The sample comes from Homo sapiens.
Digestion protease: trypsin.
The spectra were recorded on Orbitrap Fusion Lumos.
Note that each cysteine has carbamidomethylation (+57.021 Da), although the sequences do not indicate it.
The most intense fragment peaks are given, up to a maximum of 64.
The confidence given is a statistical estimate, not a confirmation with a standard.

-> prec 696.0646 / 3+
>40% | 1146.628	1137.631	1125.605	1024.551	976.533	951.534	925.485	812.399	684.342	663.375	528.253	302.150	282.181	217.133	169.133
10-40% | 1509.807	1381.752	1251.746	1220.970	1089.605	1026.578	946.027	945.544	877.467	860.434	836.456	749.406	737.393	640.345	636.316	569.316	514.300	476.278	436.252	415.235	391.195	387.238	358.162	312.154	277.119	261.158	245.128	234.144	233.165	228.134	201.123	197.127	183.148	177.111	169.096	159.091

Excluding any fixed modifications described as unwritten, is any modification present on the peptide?
No modification to report.

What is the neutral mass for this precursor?
Taking the proton mass 1.00728 off the m/z and then multiplying by 3 gives 2085.172 Da.

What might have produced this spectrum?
{"VPPAIVQMLLVLQGVHESR": "near certain"}

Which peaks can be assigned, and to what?
a2 at 169.133, b2 at 197.127, y2-NH3 at 245.128, int PAI at 282.181, y3 at 391.195, y4 at 528.253, y10^2 at 569.316, int PAIVQM at 640.345, y6 at 684.342, y7 at 812.399, b8 at 836.456, y8 at 925.485, y17^2 at 945.544, y9 at 1024.551, y10 at 1137.631, y12 at 1381.752, y13 at 1509.807

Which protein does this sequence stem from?
Proline-rich protein 5 (PRR5, P85299), residues 173 to 191.

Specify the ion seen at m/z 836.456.
Peak m/z 836.456 -> b8: the first 8 residues (VPPAIVQM), charge 1+.